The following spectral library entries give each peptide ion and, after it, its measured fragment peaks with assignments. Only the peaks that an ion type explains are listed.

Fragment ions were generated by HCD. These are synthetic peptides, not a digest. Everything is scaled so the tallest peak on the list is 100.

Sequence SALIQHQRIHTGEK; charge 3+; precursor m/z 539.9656
• 129.103 ... 6% y1-H2O
• 130.087 ... 3% y1-NH3
• 131.082 ... 28% a2
• 147.113 ... 8% y1
• 159.077 ... 32% b2
• 199.181 ... 2% int LI-CO
• 227.176 ... 1% int LI
• 272.161 ... 33% b3
• 333.177 ... 2% y3
• 357.250 ... 4% a4
• 385.245 ... 7% b4
• 420.739 ... 3% y7²⁺
• 434.224 ... 4% y4
• 449.582 ... 7% y11³⁺
• 467.765 ... 3% b8²⁺
• 484.768 ... 14% y8²⁺
• 487.277 ... 86% y12³⁺
• 510.956 ... 19% y13³⁺
• 511.290 ... 21% y13³⁺ iso1
• 513.305 ... 1% b5
• 524.308 ... 2% b9²⁺
• 533.964 ... 28% prec-H2O³⁺
• 534.296 ... 39% prec-NH3³⁺
• 544.289 ... 1% y9-H2O²⁺
• 553.298 ... 28% y9²⁺
• 571.284 ... 2% y5
• 592.838 ... 3% b10²⁺
• 608.321 ... 9% y10-H2O²⁺
• 608.816 ... 14% y10-NH3²⁺
• 617.327 ... 68% y10²⁺
• 643.359 ... 1% b11²⁺
• 650.363 ... 4% b6
• 664.864 ... 4% y11-H2O²⁺
• 665.364 ... 5% y11-H2O²⁺ iso1
• 671.872 ... 2% b12²⁺
• 673.869 ... 100% y11²⁺
• 684.369 ... 1% y6
• 721.406 ... 7% y12-H2O²⁺
• 727.388 ... 1% b13-H2O²⁺
• 730.411 ... 100% y12²⁺
• 736.393 ... 22% b13²⁺
• 765.929 ... 5% y13²⁺
• 766.432 ... 6% y13²⁺ iso1
How sure: 0.99

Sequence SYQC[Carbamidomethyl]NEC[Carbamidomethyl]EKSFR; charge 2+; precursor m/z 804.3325
• 101.071 ... 8% Q immonium
• 175.119 ... 11% y1
• 223.108 ... 33% a2
• 251.102 ... 17% b2
• 289.097 ... 4% int QC[Carbamidomethyl]
• 292.129 ... 2% int YQ
• 322.187 ... 11% y2
• 379.161 ... 16% b3
• 404.124 ... 2% int C[Carbamidomethyl]NE
• 409.219 ... 37% y3
• 535.243 ... 2% y8²⁺
• 537.315 ... 21% y4
• 539.193 ... 8% b4
• 606.745 ... 2% y9-NH3²⁺
• 615.255 ... 27% y9²⁺
• 653.236 ... 3% b5
• 666.358 ... 11% y5
• 670.279 ... 29% y10-H2O²⁺
• 670.772 ... 73% y10-NH3²⁺
• 679.285 ... 100% y10²⁺
• 760.816 ... 23% y11²⁺
• 764.268 ... 2% b6-H2O
• 765.250 ... 5% b6-NH3
• 782.271 ... 9% b6
• 795.328 ... 38% prec-H2O²⁺
• 795.822 ... 100% prec-NH3²⁺
• 809.361 ... 2% y6-NH3
• 826.387 ... 27% y6
• 925.279 ... 1% b7-NH3
• 937.424 ... 3% y7-H2O
• 942.310 ... 2% b7
• 955.431 ... 15% y7
• 1052.450 ... 5% y8-NH3
• 1054.325 ... 2% b8-NH3
• 1069.472 ... 28% y8
• 1071.344 ... 5% b8
• 1199.441 ... 4% b9
• 1211.496 ... 2% y9-H2O
• 1212.476 ... 8% y9-NH3
• 1229.504 ... 49% y9
• 1286.481 ... 4% b10
• 1340.534 ... 6% y10-NH3
• 1357.562 ... 13% y10
• 1433.533 ... 4% b11
How sure: 0.99

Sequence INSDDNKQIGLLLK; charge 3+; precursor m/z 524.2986
• 129.103 ... 4% y1-H2O
• 147.113 ... 4% y1
• 187.144 ... 1% y3²⁺
• 200.140 ... 4% a2
• 211.108 ... 5% b2-NH3
• 228.135 ... 16% b2
• 260.197 ... 3% y2
• 284.197 ... 1% int IGL
• 315.167 ... 1% b3
• 373.281 ... 3% y3
• 385.670 ... 1% b7-NH3²⁺
• 394.183 ... 1% b7²⁺
• 432.137 ... 1% int NSDD
• 449.700 ... 2% b8-NH3²⁺
• 456.816 ... 1% y8²⁺
• 458.215 ... 2% b8²⁺
• 486.366 ... 1% y4
• 513.838 ... 10% y9²⁺
• 518.296 ... 10% prec-H2O³⁺
• 518.626 ... 21% prec-NH3³⁺
• 543.266 ... 1% b10²⁺
• 543.387 ... 14% y5
• 545.221 ... 2% b5
• 571.352 ... 6% y10²⁺
• 599.807 ... 1% b11²⁺
• 628.865 ... 7% y11²⁺
• 656.472 ... 8% y6
• 663.377 ... 2% y12-H2O²⁺
• 663.871 ... 5% y12-NH3²⁺
• 672.381 ... 85% y12²⁺
• 720.398 ... 8% y13-H2O²⁺
• 720.891 ... 26% y13-NH3²⁺
• 729.403 ... 100% y13²⁺
• 767.507 ... 1% y7-NH3
• 784.530 ... 4% y7
• 787.360 ... 2% b7
• 898.392 ... 2% b8-NH3
• 915.420 ... 3% b8
How sure: 0.99